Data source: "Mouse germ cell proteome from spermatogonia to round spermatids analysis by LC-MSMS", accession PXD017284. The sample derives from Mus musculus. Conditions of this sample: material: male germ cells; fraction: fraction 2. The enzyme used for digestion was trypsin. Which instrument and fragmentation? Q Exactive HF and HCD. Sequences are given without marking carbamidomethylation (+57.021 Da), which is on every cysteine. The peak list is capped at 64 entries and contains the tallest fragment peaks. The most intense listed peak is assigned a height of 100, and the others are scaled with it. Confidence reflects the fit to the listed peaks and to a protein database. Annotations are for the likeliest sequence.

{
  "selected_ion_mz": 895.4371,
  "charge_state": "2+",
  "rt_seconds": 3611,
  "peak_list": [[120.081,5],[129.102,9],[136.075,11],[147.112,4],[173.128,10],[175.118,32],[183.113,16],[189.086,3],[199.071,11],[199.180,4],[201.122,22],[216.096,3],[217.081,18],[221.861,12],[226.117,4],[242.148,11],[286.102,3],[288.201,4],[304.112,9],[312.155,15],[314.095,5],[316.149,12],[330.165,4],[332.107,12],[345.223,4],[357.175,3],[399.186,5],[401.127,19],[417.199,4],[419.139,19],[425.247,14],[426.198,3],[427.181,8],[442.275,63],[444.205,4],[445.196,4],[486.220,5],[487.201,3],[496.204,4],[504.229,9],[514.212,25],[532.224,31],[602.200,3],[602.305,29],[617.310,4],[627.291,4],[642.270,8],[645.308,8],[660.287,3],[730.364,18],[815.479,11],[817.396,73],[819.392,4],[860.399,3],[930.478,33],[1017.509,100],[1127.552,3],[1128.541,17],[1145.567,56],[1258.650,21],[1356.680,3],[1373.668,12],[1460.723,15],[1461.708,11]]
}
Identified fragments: 175.12 = y1+ | 288.20 = y2+ | 345.22 = y3+ | 442.28 = y4+ | 602.31 = y5+ | 730.36 = y6+ | 817.40 = y7+ | 930.48 = y8+ | 1017.51 = y9+ | 1145.57 = y10+ | 1258.65 = y11+ | 1373.67 = y12+ | 1460.72 = y13+ | 201.12 = b2+ | 330.17 = b3+ | 417.20 = b4+ | 532.22 = b5+ | 645.31 = b6+ | 860.40 = b8+ | 425.25 = y4-NH3+ | 1127.55 = y10-H2O+ | 1128.54 = y10-NH3+ | 183.11 = b2-H2O+ | 312.16 = b3-H2O+ | 399.19 = b4-H2O+ | 514.21 = b5-H2O+ | 627.29 = b6-H2O+ | 173.13 = a2+ | 504.23 = a5+ | 617.31 = a6+ | 189.09 = internal SE-CO | 199.07 = internal SE-H2O | 216.10 = internal QS | 217.08 = internal SE | 242.15 = internal LQ | 286.10 = internal SES-H2O | 304.11 = internal SES | 314.10 = internal ESD-H2O | 316.15 = internal SDL | 332.11 = internal ESD | 357.18 = internal DLQ | 419.14 = internal SESD | 444.21 = internal SDLQ
Top candidate: ISESDLQSLSQCPGIR
Conf.: near certain, 99%
Modifications: only the fixed ones | Elemental formula: C73H124N22O28S | Matched intensity: 85% | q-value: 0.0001 | Neutral mass: 1788.860 Da | Order taken from the database: I1-S2